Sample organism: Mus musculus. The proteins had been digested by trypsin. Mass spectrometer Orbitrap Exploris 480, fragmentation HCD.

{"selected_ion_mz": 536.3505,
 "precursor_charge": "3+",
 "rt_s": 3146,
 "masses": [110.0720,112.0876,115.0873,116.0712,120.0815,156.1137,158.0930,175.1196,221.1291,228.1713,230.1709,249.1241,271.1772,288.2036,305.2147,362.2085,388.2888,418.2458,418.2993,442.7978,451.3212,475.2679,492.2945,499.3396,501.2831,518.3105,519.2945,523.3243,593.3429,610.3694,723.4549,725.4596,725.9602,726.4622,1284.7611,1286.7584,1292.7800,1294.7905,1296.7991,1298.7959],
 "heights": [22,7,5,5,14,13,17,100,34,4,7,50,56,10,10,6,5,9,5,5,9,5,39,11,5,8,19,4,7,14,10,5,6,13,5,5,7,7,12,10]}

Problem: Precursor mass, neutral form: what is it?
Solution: From (m/z − 1.00728) × 3 we get 1606.030 Da.

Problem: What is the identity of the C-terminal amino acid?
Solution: Arginine, symbol R.

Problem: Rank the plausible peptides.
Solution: [+304.2071]-FK[+304.2071]LPPQLR (confidence 0.98)

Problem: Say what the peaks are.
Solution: y1 175.1196 | y2-NH3 271.1772 | y1-NH3 158.0930 | y5 610.3694 | F immonium 120.0815 | b3 2+ 499.3396 | cleaved tag 305.2147 | y2 288.2036 | y6 723.4549 | y5-NH3 593.3429 | R-NH3 immonium 112.0876 | b2 2+ 442.7978